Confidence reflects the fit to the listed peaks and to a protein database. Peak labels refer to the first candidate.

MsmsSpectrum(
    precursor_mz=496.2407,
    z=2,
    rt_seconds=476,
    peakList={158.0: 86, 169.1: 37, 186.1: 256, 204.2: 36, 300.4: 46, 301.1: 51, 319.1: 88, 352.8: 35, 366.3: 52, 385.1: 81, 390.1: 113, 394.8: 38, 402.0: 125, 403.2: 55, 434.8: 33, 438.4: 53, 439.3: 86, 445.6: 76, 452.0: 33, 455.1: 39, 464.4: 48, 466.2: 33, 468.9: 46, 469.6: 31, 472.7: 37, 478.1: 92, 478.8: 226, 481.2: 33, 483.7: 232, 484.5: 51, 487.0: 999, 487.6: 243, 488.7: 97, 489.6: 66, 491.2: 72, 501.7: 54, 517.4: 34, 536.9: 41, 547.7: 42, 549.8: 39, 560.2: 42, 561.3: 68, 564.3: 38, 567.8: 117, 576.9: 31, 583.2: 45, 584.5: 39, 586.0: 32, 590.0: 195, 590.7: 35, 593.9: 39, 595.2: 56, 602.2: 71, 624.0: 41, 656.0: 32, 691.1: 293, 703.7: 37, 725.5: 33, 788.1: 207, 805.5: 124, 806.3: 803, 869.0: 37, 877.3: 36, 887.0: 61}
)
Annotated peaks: 204.2 (y(2) +GK); 319.1 (y(3) +D); 390.1 (y(4) +A); 491.2 (y(5) +T); 691.1 (y(7) +TV); 806.3 (y(8) +D); 877.3 (y(9) +A); 439.3 (y(9)²⁺); 402.0 (b(4)); 602.2 (b(6) +VT); 788.1 (b(8) +AD); 385.1 (b(4)-NH3); 158.0 (a(2)); 186.1 (b(2) or y(2)-H2O); 487.0 (prec-H2O²⁺)
Peptide: NADTVTADGK
P(correct): 99%
PTMs: none | Calculated monoisotopic mass: 990.4618 Da | Bond coverage: 8 of 9 | Protein: Phosphoenolpyruvate-protein phosphotransferase (C8U37_10192, A0A2T5IR09) | Protein positions: 260-269 | Neutral mass: 990.467 Da | Stretches of unproven order: G9-K10

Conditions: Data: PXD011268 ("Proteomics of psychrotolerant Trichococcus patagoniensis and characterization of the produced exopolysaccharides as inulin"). Sample source (organism): Trichococcus patagoniensis. Recorded for this sample: strain: DSM 18806T; material: cells; treatment: growth at 0 °C; extract: French press lysate, in-gel tryptic digest; fraction: gel slice b. Digestion: trypsin. Recorded with CID fragmentation (instrument: LTQ Orbitrap). Fragments were measured at unit resolution, so match them within 0.5 m/z.